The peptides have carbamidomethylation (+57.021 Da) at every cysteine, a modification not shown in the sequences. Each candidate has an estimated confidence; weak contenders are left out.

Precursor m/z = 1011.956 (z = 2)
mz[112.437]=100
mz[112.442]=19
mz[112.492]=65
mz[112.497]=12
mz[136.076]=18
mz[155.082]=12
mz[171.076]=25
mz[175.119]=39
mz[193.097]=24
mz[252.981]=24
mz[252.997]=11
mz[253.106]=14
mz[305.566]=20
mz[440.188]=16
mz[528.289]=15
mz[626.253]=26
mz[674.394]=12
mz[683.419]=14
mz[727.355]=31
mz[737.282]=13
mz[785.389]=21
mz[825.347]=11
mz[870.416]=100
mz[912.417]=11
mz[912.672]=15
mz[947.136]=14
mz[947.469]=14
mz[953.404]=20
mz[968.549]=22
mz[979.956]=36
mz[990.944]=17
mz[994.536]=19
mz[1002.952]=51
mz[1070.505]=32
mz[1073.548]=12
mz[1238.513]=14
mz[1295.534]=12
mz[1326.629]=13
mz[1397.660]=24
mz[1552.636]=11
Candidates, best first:
#1 [Gln->pyro-Glu]-QGDRGEAGAQGPM[Oxidation]GPSGPAGAR (0.65)
#2 [Gln->pyro-Glu]-QGDRGEAGAQGPMGP[Oxidation]SGPAGAR (0.20)
The peaks do not settle the modification site.
Protein match: Collagen alpha-1(II) chain (Col2a1, P28481)
Location: 1085-1106
Measured neutral mass: 2021.897 Da
Labelled peaks for the first candidate: 175.119: y(1) | 440.188: b(4) | 528.289: y(6) | 626.253: b(6) | 737.282: b(8)-NH3 | 825.347: b(9) | 870.416: y(19)++ | 953.404: b(10) | 979.956: parent-CH4SO++ | 1002.952: parent-H2O++ | 1070.505: y(12) | 1326.629: y(15) | 1397.660: y(16) | 1552.636: b(17)

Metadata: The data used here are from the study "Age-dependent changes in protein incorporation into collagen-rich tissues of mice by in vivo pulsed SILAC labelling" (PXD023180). Organism of origin: Mus musculus. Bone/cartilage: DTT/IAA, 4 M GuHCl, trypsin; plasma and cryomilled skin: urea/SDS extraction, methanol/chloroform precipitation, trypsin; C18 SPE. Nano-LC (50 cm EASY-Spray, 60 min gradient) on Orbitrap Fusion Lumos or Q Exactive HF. Recorded for this sample: treatment: pulsed SILAC heavy lysine diet. Proteolysis was carried out with trypsin. Ion dissociation was performed by HCD.